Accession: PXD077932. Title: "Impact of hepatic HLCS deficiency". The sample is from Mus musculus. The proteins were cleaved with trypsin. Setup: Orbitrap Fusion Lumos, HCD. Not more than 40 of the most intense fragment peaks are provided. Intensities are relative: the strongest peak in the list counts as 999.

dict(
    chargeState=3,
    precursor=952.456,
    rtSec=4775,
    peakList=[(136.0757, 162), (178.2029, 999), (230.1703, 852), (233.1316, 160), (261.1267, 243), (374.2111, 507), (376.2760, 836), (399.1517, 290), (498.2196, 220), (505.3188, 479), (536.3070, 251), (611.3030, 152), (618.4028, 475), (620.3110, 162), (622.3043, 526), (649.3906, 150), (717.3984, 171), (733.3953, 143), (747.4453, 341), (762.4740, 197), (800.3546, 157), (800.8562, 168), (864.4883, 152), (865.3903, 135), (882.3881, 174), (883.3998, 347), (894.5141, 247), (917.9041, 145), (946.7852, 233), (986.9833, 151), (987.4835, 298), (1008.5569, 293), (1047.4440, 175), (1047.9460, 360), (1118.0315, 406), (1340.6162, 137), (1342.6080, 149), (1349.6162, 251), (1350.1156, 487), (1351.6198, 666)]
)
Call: (tmt)-GYGDSSSPPEIEEYAMELLC(cam)K(tmt) + a sodium ion in place of a proton (+21.982 Da) (site open)
Probability correct: 40%
Close rivals: none of these (prob. 60%)
Measured neutral mass: 2854.346 Da
Fragment ions:
230.1703: tag ion
376.2760: y(1)
622.3043: b(4)
883.3998: b(7)
987.4835: y(14)++ 13C
536.3070: y(2)
946.7852: parent-NH3+++
762.4740: y(4)
136.0757: immonium Y
986.9833: y(14)++
649.3906: y(3)
865.3903: b(7)-H2O